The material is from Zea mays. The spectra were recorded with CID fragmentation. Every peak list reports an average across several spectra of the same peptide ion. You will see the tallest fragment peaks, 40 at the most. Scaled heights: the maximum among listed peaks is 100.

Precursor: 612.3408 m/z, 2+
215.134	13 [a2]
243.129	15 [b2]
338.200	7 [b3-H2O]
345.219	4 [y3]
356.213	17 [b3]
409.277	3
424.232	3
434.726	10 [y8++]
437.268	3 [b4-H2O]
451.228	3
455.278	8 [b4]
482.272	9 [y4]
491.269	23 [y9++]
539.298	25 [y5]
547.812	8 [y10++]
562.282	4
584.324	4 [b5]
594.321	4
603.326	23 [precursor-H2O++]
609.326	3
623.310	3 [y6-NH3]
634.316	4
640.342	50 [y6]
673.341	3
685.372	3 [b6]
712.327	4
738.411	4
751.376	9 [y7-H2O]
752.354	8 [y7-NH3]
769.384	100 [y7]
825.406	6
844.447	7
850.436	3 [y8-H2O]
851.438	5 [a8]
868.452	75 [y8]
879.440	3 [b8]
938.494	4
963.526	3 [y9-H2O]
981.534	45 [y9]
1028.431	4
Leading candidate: EILVETGHIGR
Match probability: 99%
Lower-ranked matches: none
Chemical formula: C53H90N16O17; Bonds covered: 8 of 10